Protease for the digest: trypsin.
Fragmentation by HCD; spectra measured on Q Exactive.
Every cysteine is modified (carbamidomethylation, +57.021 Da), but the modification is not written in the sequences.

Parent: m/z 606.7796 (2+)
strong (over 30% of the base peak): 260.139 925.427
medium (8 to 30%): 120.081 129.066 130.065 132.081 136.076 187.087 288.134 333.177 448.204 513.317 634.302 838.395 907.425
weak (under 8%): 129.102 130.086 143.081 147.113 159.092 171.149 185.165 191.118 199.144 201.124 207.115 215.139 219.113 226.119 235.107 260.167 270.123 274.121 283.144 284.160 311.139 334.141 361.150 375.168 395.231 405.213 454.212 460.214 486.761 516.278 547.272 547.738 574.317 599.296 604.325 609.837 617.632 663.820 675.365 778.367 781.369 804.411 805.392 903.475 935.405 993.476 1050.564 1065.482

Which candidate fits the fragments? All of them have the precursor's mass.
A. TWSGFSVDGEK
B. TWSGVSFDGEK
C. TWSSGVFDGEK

A.

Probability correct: 99%
Peak annotations: 925.43 y9 | 260.14 a2 | 288.13 b2 | 838.40 y8 | 333.18 y3 | 634.30 y6 | 120.08 immonium F | 448.20 y4 | 907.43 y9-H2O | 147.11 y1 | 129.10 y1-H2O | 159.09 immonium W | 547.27 y5 | 781.37 y7 | 454.21 y9-H2O^2 | 274.12 internal WS | 130.09 y1-NH3 | 375.17 b3 | 235.11 internal FS | 270.12 b2-H2O | 547.74 y10-NH3^2 | 207.12 internal FS-CO